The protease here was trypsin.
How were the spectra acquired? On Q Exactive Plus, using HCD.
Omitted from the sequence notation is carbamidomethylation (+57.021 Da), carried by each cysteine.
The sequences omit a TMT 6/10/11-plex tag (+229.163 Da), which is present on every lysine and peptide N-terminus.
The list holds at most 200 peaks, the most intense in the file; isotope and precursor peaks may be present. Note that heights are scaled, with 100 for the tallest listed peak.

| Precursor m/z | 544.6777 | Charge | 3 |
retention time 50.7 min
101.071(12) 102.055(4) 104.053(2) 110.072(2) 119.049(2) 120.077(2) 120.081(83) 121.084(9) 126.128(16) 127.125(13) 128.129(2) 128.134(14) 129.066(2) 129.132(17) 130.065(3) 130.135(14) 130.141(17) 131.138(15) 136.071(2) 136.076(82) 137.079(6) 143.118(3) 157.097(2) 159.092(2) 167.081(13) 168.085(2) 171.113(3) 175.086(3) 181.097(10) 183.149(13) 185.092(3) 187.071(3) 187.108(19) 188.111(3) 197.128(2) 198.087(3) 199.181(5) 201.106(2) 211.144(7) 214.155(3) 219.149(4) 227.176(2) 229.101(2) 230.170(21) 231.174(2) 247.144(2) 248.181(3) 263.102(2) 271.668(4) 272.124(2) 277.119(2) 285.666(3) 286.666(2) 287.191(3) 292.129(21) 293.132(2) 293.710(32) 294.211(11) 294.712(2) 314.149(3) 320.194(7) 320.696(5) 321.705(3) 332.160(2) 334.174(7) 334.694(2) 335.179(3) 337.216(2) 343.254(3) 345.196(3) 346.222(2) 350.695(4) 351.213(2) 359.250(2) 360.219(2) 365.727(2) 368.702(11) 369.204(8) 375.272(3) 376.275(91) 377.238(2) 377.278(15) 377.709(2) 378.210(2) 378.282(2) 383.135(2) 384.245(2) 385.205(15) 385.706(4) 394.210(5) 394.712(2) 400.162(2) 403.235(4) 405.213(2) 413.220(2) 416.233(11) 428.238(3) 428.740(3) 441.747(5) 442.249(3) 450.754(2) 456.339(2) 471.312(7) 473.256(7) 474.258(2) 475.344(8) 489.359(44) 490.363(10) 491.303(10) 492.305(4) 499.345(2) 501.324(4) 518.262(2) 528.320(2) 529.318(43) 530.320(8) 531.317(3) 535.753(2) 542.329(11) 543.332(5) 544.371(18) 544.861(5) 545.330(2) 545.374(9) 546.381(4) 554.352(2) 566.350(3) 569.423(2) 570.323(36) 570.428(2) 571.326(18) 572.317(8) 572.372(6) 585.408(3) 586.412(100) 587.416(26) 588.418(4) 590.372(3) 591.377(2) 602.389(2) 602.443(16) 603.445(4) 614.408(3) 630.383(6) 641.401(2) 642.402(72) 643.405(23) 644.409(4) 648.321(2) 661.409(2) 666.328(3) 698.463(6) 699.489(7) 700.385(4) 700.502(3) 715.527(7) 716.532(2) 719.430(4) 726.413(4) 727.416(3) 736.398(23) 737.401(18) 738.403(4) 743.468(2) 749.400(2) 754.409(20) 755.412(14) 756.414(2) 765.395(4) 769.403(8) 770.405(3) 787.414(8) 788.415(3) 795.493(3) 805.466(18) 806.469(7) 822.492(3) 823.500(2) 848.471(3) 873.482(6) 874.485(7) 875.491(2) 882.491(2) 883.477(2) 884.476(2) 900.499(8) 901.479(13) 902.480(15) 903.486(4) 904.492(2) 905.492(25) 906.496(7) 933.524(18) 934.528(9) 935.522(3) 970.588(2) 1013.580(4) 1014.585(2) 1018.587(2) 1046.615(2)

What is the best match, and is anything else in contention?
- DAIIYQLPLK, 0.99

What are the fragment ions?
[(586.41, "y3"), (376.28, "y1"), (136.08, "immonium Y"), (642.40, "b4"), (489.36, "y2"), (529.32, "b3"), (293.71, "y3 2+"), (587.42, "y3 13C"), (643.41, "b4 13C"), (230.17, "whole tag"), (292.13, "int(YQ)"), (933.52, "b6"), (805.47, "b5"), (130.14, "reporter"), (129.13, "reporter"), (126.13, "reporter"), (131.14, "reporter"), (377.28, "y1 13C"), (130.14, "reporter"), (128.13, "reporter"), (127.13, "reporter"), (183.15, "int(LP-CO)"), (101.07, "immonium Q"), (294.21, "y3 2+ 13C"), (416.23, "b2"), (490.36, "y2 13C"), (934.53, "b6 13C"), (530.32, "b3 13C"), (211.14, "int(LP)"), (806.47, "b5 13C"), (137.08, "immonium Y 13C"), (199.18, "int(II-CO)"), (588.42, "y3 13C2"), (501.32, "a3"), (644.41, "b4 13C2"), (345.20, "b1"), (614.41, "a4"), (227.18, "int(II)"), (293.13, "int(YQ) 13C"), (231.17, "whole tag 13C"), (405.21, "int(IYQ)"), (294.71, "y3 2+ 13C2"), (1046.62, "b7"), (359.25, "y1-NH3"), (128.13, "reporter"), (378.28, "y1 13C2")]

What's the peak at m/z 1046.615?
What appears at m/z 1046.615 is b7, namely the first 7 residues (DAIIYQL), charge 1+.

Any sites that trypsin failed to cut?
No site was missed.

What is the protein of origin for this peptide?
Maltokinase (treS, A0A6P1ZFK0), residues 21 to 30.